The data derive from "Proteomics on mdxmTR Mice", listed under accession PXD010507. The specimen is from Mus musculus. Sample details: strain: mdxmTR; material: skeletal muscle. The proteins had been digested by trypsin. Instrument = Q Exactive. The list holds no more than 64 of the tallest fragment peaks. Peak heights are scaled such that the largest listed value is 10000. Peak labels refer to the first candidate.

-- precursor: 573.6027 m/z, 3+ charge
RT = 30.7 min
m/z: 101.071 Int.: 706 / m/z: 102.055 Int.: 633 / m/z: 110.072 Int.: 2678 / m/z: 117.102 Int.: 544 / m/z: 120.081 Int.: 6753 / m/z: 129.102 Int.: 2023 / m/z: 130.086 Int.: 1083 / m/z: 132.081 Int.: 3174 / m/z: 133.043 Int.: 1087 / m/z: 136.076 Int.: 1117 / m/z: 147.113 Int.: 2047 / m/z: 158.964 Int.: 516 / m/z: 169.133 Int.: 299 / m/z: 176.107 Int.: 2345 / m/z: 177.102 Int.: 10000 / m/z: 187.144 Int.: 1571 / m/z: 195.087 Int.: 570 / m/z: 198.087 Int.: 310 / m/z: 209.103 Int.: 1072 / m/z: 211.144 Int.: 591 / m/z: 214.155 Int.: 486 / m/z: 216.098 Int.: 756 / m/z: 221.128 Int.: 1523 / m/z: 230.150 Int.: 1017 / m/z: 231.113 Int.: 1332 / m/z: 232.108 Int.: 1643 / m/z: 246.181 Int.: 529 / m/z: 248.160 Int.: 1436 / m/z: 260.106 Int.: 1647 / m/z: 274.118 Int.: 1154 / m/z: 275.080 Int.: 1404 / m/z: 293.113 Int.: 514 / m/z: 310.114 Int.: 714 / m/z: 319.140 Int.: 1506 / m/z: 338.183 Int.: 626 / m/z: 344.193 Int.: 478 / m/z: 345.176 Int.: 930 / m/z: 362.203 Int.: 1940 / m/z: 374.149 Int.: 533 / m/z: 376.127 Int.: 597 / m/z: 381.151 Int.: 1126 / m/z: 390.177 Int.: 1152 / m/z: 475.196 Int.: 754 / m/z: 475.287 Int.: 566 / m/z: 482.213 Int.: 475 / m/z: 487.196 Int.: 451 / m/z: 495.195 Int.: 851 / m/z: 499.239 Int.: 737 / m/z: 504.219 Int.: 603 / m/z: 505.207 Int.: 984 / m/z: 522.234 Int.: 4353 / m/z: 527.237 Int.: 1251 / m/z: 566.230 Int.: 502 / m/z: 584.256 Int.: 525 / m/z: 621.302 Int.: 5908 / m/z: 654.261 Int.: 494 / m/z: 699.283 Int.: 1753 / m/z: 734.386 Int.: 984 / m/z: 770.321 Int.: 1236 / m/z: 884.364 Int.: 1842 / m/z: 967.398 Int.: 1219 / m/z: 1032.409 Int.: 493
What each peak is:
  147.113 y1
  248.160 y2
  362.203 y3
  522.234 y4
  621.302 y5
  734.386 y6
  319.140 b2
  390.177 b3
  527.237 b4
  584.256 b5
  699.283 b6
  770.321 b7
  884.364 b8
  129.102 y1-H2O
  130.086 y1-NH3
  230.150 y2-H2O
  344.193 y3-H2O
  345.176 y3-NH3
  504.219 y4-H2O
  505.207 y4-NH3
  967.398 b9-H2O
  177.102 a1
  499.239 a4
  195.087 internal HG
  198.087 internal NT-H2O
  209.103 internal AH
  216.098 internal NT
  260.106 internal VC(+57.02)
  275.080 internal C(+57.02)N
  310.114 internal HGD
  374.149 internal VC(+57.02)N
  376.127 internal C(+57.02)NT
  381.151 internal AHGD
  475.196 internal VC(+57.02)NT
  110.072 immonium H
  120.081 immonium F
  133.043 immonium C(cam)
Match: (+57.02)-FNAHGDANTIVC(+57.02)NTK (fair, 70%)